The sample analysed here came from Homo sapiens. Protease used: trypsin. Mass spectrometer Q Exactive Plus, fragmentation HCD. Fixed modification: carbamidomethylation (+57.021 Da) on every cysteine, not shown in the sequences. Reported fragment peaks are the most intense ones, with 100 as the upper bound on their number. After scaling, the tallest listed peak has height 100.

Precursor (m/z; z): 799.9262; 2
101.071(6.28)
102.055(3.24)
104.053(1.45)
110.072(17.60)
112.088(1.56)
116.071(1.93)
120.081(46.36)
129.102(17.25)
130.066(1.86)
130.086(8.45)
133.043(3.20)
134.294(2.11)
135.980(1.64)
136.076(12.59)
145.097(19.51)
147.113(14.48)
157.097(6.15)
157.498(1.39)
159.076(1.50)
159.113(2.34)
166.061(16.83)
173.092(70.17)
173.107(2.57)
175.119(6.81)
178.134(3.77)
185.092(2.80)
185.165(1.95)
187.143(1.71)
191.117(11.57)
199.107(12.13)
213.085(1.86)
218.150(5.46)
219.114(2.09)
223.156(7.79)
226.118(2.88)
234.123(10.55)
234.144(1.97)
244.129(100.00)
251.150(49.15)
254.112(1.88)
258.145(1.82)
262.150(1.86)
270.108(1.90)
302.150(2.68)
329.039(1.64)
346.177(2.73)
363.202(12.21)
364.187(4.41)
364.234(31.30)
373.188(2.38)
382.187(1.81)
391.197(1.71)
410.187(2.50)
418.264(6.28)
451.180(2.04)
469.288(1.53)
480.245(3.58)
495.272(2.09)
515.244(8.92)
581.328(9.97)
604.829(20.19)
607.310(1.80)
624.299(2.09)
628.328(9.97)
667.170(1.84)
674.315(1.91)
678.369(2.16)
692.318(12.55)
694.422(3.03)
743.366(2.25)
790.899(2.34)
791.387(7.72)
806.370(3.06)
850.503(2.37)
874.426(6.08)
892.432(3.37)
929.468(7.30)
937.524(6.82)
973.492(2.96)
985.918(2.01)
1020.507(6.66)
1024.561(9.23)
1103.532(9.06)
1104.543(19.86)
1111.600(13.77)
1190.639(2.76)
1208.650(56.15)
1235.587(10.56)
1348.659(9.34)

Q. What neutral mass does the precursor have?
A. 1597.838 Da, where the mass equals 2 times (m/z − 1.00728).

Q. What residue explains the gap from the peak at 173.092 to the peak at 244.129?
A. Here the gap is 71.037, a match for alanine (A) with its residue mass of 71.037.

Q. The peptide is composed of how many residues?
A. Number of residues: 16.

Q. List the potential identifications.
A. TAAFPSSSGVIYTVAK [99%]

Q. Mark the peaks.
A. 244.129: b3, 173.092: b2, 1208.650: y12, 120.081: immonium F, 604.829: y12++, 145.097: a2, 129.102: y1-H2O, 147.113: y1, 1111.600: y11, 136.076: immonium Y, 363.202: a4, 191.117: internal-AF-CO, 581.328: y5, 1024.561: y10, 515.244: internal-PSSSGV, 130.086: y1-NH3, 418.264: y4, 157.097: internal-GV, 218.150: y2, 364.187: internal-YTV, 806.370: b9, 226.118: b3-H2O, 185.092: internal-PS, 1190.639: y12-H2O, 346.177: internal-YTV-H2O, 373.188: b4-H2O, 850.503: y8, 678.369: y13++, 219.114: internal-AF, 391.197: b4

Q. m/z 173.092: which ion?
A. The ion at m/z 173.092 is b2, corresponding to the first 2 residues (TA), charge 1+.

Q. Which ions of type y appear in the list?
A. y1, y2, y4, y5, y8, y10, y11, y12 and y13.